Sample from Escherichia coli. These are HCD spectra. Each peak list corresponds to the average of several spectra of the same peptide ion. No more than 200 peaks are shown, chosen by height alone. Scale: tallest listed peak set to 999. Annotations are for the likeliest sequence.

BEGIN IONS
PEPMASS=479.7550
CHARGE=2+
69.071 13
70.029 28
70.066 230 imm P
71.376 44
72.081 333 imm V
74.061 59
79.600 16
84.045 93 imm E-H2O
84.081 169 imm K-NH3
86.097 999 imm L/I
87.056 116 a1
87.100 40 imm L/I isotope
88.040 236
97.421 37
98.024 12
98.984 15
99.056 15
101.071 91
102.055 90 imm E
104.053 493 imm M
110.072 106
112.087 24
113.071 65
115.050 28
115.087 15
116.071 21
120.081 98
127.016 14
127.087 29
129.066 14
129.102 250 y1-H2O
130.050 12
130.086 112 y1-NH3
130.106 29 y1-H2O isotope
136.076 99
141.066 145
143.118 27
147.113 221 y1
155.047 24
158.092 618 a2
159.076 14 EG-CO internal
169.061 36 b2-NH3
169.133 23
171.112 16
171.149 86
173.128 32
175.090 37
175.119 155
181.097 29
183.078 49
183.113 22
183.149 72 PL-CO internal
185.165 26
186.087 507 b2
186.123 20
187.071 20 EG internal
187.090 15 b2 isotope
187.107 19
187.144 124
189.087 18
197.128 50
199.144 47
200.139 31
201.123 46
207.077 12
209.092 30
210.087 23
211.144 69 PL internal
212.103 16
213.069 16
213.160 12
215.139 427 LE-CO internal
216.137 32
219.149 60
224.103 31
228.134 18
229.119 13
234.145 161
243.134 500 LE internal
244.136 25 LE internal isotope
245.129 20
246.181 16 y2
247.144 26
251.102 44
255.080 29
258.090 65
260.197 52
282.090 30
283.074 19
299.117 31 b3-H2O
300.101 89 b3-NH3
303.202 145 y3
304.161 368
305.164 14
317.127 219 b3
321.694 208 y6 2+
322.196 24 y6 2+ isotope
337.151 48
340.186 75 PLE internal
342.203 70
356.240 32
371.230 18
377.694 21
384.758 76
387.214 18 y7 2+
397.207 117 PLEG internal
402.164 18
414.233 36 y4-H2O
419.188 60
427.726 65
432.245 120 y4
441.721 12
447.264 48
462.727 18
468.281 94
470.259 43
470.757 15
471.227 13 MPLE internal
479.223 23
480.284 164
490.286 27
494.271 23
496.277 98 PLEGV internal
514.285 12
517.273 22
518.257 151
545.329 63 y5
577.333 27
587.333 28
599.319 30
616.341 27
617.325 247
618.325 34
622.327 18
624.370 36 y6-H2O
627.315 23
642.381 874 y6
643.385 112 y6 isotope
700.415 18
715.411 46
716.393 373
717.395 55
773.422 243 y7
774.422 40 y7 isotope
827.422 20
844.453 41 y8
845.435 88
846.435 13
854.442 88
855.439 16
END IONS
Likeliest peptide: NAMPLEGVK
Confidence in the match: 99%
Runners-up: none
Modified residues: none; Formula: C41H71N11O13S; Calculated monoisotopic mass: 957.4954 Da; Share of listed intensity explained: 60%; Protein: Phosphoserine aminotransferase (serC, P23721); Position in protein: 340-348; Species: Escherichia coli